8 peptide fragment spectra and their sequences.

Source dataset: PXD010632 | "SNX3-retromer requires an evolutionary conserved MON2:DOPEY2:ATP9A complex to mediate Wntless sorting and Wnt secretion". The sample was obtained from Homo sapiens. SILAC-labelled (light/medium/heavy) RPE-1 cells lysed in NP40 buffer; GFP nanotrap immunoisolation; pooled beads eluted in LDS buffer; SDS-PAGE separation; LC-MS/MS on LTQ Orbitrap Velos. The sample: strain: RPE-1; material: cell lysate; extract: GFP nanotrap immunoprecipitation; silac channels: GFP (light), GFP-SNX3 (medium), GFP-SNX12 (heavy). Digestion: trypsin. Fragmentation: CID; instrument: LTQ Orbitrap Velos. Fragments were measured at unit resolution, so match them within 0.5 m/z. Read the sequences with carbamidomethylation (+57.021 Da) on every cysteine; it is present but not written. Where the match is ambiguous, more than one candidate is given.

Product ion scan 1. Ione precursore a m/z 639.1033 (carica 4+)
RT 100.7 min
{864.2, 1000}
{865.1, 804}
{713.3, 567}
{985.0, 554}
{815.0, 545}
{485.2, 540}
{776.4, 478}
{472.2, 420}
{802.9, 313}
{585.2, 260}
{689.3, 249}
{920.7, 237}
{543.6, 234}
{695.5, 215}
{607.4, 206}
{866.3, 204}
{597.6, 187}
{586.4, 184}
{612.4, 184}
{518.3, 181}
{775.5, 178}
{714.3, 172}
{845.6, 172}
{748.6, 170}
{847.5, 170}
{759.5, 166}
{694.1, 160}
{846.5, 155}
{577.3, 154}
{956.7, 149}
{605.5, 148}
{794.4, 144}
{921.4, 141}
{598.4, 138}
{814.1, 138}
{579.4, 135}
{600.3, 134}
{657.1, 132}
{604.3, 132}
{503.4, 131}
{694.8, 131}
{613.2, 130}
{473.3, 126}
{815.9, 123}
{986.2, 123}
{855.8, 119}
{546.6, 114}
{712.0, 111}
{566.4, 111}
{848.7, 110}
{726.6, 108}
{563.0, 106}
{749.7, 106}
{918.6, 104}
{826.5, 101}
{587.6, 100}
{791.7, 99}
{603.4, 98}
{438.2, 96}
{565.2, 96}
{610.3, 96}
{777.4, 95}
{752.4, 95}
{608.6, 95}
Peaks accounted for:
| m/z | ion |
|---|---|
| 472.2 | y3 |
| 473.3 | y3 13C |
| 518.3 | b4 |
| 585.2 | y4 |
| 694.8 | y12++ or b20+++ |
| 713.3 | y6 |
| 714.3 | y6 13C |
| 759.5 | y13++ |
| 775.5 | b7 |
| 802.9 | y14++ |
| 815.0 | b15++ |
| 826.5 | y7 |
| 864.2 | b16++ |
| 918.6 | y17++ |
| 956.7 | b18++ |
| 985.0 | b19++ |
Possible identities:
1) R(+6.02)ILELSGSSSEDSEK(+4.03)VIAGLYQR(+6.02)	secure
Mods: a heavy SILAC label on R1, a SILAC label on K15 and a heavy SILAC label on R23
Formula: C96[13C]12H177[2H]4N31O39
Monoisotopic mass: 2552.3787 Da
Protein's organism: Homo sapiens

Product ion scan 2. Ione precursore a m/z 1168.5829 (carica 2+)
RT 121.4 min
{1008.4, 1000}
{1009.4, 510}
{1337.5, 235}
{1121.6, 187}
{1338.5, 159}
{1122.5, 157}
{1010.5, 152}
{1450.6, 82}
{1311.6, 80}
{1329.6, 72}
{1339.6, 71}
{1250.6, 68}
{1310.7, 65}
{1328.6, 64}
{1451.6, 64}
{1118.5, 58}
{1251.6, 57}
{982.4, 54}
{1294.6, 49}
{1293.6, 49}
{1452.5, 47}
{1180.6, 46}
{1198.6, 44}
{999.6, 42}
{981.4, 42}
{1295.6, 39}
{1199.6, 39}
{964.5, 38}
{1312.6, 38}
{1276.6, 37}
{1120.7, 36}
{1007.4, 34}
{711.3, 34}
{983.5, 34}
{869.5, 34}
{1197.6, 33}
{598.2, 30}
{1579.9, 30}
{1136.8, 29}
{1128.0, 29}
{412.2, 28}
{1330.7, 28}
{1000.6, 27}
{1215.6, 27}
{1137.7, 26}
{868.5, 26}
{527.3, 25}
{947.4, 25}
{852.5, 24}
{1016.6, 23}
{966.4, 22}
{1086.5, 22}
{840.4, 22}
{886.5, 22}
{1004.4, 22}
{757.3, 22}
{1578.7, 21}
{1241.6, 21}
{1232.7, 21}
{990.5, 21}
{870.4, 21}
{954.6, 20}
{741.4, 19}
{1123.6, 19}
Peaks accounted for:
| m/z | ion |
|---|---|
| 412.2 | y3 |
| 527.3 | y4 |
| 598.2 | y5 |
| 711.3 | y6 |
| 741.4 | b7-NH3 |
| 840.4 | y7 |
| 869.5 | b8-NH3 |
| 870.4 | b8-NH3 13C |
| 886.5 | b8 |
| 947.4 | y17++ |
| 981.4 | b9-H2O |
| 982.4 | b9-NH3 |
| 983.5 | b9-NH3 13C |
| 990.5 | y9-H2O |
| 999.6 | b9 |
| 1000.6 | b9 13C |
| 1008.4 | y9 |
| 1009.4 | y9 13C |
| 1086.5 | b10 |
| 1121.6 | y10 |
| 1122.5 | y10 13C |
| 1197.6 | b11-H2O |
| 1198.6 | b11-NH3 |
| 1199.6 | b11-NH3 13C |
| 1215.6 | b11 |
| 1232.7 | y11-H2O |
| 1250.6 | y11 |
| 1251.6 | y11 13C |
| 1310.7 | b12-H2O |
| 1311.6 | b12-NH3 |
| 1312.6 | b12-NH3 13C |
| 1328.6 | b12 |
| 1337.5 | y12 |
| 1338.5 | y12 13C |
| 1450.6 | y13 |
| 1451.6 | y13 13C |
| 1578.7 | y14 |
Possible identities:
1) TLDLSNNQLSEIPAELADCPK(+8.01)	secure
Mods: a heavy SILAC label on K21
Formula: C92[13C]6H162N24[15N]2O37S
Monoisotopic mass: 2335.1457 Da
Protein's organism: Homo sapiens

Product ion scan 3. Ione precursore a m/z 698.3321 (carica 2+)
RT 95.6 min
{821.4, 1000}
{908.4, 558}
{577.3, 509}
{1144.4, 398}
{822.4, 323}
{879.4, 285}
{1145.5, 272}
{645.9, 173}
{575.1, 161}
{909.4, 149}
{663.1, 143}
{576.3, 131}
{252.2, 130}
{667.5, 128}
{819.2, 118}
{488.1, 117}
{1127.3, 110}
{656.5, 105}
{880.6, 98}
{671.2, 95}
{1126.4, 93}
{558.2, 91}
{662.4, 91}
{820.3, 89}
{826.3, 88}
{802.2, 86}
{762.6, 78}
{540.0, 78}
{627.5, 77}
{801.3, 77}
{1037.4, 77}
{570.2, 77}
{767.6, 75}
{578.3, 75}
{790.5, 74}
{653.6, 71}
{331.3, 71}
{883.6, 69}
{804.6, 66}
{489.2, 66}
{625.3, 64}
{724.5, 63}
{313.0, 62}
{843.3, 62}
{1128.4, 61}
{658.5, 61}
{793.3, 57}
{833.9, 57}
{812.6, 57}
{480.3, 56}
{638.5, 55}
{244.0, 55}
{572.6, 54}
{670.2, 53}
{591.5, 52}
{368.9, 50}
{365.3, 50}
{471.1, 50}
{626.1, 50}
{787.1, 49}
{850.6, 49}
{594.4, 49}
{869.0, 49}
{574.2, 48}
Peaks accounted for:
| m/z | ion |
|---|---|
| 252.2 | y2 |
| 365.3 | y3 |
| 471.1 | b4-NH3 |
| 480.3 | y4 |
| 488.1 | b4 |
| 558.2 | b5-NH3 |
| 575.1 | b5 |
| 577.3 | y5 |
| 578.3 | y5 13C |
| 724.5 | y6 |
| 801.3 | b7-H2O |
| 802.2 | b7-NH3 |
| 819.2 | b7 |
| 821.4 | y7 |
| 822.4 | y7 13C |
| 908.4 | y8 |
| 909.4 | y8 13C |
| 1037.4 | y9 |
| 1126.4 | b10-H2O |
| 1127.3 | b10-NH3 |
| 1128.4 | b10-NH3 13C |
| 1144.4 | b10 |
| 1145.5 | b10 13C |
Possible identities:
1) DENESPFPDIPK(+8.01)	secure
Mods: a heavy SILAC label on K12
Formula: C55[13C]6H90N12[15N]2O23
Monoisotopic mass: 1394.6445 Da
Protein's organism: Homo sapiens

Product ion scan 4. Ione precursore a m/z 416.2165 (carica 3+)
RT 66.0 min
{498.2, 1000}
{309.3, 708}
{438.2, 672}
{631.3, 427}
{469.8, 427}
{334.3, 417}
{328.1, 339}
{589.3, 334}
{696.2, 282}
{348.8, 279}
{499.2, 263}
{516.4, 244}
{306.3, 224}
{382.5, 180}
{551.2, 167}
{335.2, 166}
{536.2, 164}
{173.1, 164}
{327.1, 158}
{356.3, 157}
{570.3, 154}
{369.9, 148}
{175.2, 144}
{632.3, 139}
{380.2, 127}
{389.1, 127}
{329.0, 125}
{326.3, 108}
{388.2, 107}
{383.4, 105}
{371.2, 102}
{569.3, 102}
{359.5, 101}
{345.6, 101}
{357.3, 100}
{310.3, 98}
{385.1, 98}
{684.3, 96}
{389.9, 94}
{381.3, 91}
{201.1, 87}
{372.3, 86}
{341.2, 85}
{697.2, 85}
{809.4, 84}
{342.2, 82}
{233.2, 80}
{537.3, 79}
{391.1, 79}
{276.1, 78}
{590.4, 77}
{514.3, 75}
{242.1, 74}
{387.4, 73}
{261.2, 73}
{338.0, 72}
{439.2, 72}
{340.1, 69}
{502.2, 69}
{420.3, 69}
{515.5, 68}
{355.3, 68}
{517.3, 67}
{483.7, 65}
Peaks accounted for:
| m/z | ion |
|---|---|
| 233.2 | b4++ |
| 276.1 | y5++ |
| 309.3 | y3 |
| 348.8 | b6++ |
| 356.3 | y6++ |
| 420.3 | y4-H2O |
| 438.2 | y4 |
| 469.8 | b8++ |
| 498.2 | b9++ |
| 536.2 | b5 |
| 551.2 | y5 |
| 696.2 | b6 |
| 697.2 | b6 13C |
| 809.4 | b7 |
Possible identities:
1) DVHLACLEGAR(+6.02)	secure
Mods: a heavy SILAC label on R11
Formula: C45[13C]6H85N17O17S
Monoisotopic mass: 1245.6231 Da
Protein's organism: Homo sapiens

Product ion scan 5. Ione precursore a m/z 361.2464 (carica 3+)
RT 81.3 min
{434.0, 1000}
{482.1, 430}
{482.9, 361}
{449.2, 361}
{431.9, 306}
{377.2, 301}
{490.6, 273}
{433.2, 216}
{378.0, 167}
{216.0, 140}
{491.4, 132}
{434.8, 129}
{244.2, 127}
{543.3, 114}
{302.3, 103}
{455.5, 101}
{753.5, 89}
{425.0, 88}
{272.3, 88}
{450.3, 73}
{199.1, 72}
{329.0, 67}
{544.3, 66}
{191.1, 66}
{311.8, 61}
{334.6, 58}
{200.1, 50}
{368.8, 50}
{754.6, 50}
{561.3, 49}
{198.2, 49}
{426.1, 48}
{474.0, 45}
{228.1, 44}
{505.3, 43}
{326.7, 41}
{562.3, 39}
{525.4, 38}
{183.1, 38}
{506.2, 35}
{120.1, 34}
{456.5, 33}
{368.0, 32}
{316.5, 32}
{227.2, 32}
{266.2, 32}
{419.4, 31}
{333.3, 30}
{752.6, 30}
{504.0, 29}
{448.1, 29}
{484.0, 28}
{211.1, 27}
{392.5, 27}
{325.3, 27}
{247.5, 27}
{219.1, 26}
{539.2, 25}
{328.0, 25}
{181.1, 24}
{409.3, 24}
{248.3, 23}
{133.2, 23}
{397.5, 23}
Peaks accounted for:
| m/z | ion |
|---|---|
| 120.1 | Imm-F |
| 216.0 | b2 |
| 272.3 | y4++ |
| 377.2 | y6++ |
| 434.0 | y7++ |
| 490.6 | y8++ |
| 539.2 | b5 |
| 543.3 | y4 |
| 753.5 | y6 |
| 754.6 | y6 13C |
Possible identities:
1) TNLPIFK(+4.03)LK(+4.03)	secure
Mods: a SILAC label on K7 and a SILAC label on K9
Formula: C52H80[2H]8N12O12
Monoisotopic mass: 1080.7147 Da

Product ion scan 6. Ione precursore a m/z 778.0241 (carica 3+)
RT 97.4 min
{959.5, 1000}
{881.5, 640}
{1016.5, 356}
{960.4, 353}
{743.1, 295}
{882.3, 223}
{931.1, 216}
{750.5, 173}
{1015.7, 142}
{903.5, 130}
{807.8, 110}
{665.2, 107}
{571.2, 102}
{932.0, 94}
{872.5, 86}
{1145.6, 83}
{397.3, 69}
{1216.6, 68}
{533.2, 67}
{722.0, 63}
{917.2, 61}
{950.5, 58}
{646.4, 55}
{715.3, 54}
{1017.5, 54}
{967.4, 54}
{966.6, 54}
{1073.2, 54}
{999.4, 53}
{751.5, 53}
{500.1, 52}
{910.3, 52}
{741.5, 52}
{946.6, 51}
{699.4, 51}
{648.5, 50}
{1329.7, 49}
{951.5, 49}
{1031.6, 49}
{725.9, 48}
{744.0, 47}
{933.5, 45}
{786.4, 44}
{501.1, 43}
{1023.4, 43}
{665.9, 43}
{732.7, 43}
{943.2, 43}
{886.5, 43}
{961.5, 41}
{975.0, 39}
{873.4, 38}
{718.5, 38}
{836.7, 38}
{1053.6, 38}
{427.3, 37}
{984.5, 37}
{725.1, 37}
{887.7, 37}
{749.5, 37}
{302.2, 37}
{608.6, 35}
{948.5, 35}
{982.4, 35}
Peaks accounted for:
| m/z | ion |
|---|---|
| 302.2 | b3 |
| 500.1 | y4 |
| 571.2 | y5 or b6 |
| 699.4 | y6 |
| 718.5 | b7 |
| 722.0 | y13++ |
| 750.5 | y14++ |
| 786.4 | y7 |
| 807.8 | y15++ |
| 881.5 | y16++ or b17++ |
| 931.1 | y17++ |
| 946.6 | y8 |
| 959.5 | y18++ |
| 966.6 | b19++ |
| 1015.7 | y19++ |
Possible identities:
1) GMLLGVFDGHAGCACSQAVSER(+10.01)	secure
Mods: a heavy SILAC label on R22
Formula: C89[13C]6H152N26[15N]4O32S3
Monoisotopic mass: 2331.0434 Da
Protein's organism: Homo sapiens

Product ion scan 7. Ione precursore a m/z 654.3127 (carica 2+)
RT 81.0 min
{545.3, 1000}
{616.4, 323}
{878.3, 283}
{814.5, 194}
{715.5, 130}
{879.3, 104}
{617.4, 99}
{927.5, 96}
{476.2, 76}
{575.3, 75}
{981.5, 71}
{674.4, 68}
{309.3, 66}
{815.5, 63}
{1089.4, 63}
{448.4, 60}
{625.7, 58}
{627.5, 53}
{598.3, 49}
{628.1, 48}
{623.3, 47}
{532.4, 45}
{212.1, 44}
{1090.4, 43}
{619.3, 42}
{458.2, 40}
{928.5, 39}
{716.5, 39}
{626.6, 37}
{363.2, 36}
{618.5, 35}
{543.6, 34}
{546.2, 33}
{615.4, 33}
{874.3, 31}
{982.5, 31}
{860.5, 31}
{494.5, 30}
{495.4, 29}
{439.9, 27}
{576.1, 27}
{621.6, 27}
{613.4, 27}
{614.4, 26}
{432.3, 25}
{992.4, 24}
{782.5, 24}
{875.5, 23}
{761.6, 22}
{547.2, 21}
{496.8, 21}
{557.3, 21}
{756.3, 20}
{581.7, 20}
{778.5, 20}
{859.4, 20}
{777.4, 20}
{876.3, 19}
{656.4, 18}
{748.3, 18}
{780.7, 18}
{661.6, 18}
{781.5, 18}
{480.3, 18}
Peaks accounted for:
| m/z | ion |
|---|---|
| 432.3 | y3 |
| 545.3 | y9++ |
| 860.5 | y7-H2O |
| 878.3 | y7 |
| 879.3 | y7 13C |
| 992.4 | y8 |
| 1089.4 | y9 |
| 1090.4 | y9 13C |
Possible identities:
1) AFPNPYADYNK(+8.01)	secure
Mods: a heavy SILAC label on K11
Formula: C55[13C]6H82N12[15N]2O18
Monoisotopic mass: 1306.6074 Da
Protein's organism: Homo sapiens

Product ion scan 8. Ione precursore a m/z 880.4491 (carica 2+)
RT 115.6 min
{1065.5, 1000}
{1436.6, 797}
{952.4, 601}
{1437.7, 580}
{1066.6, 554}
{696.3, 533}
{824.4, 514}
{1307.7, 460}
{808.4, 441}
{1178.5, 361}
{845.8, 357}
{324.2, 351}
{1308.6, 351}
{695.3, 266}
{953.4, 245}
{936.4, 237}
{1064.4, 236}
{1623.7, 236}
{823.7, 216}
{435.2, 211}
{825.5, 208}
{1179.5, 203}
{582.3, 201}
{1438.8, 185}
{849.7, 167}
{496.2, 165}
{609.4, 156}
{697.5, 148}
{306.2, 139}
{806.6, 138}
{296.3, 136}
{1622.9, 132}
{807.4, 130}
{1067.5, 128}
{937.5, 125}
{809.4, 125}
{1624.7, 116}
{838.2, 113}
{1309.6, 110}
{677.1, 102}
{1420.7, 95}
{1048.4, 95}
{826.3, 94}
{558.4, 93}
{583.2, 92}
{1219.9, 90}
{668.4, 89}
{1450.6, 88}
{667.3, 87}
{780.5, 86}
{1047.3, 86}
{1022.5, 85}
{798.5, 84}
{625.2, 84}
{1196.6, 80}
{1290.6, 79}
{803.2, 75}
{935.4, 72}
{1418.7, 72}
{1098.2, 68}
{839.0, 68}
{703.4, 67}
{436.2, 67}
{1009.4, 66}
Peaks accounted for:
| m/z | ion |
|---|---|
| 296.3 | a2 |
| 306.2 | b2-H2O |
| 324.2 | b2 |
| 435.2 | b3-H2O |
| 436.2 | b3-H2O 13C |
| 496.2 | y3 |
| 582.3 | b4 |
| 583.2 | b4 13C |
| 609.4 | y4 |
| 667.3 | a5 |
| 695.3 | b5 |
| 696.3 | y5 |
| 697.5 | y5 13C |
| 803.2 | y12-H2O++ |
| 808.4 | b6 |
| 809.4 | b6 13C |
| 824.4 | y6 |
| 825.5 | y6 13C |
| 935.4 | y7-NH3 |
| 936.4 | b7 |
| 937.5 | b7 13C |
| 952.4 | y7 |
| 953.4 | y7 13C |
| 1047.3 | b8-NH3 or y8-H2O |
| 1064.4 | b8 |
| 1065.5 | y8 |
| 1066.6 | y8 13C |
| 1178.5 | y9 |
| 1179.5 | y9 13C |
| 1290.6 | y10-NH3 |
| 1307.7 | y10 |
| 1308.6 | y10 13C |
| 1418.7 | y11-H2O |
| 1436.6 | y11 |
| 1437.7 | y11 13C |
| 1450.6 | b11 |
| 1622.9 | y12 |
Possible identities:
1) HWEEILQQSLWER(+6.02)	secure
Mods: a heavy SILAC label on R13
Formula: C74[13C]6H116N22O23
Monoisotopic mass: 1758.8785 Da
Protein's organism: Homo sapiens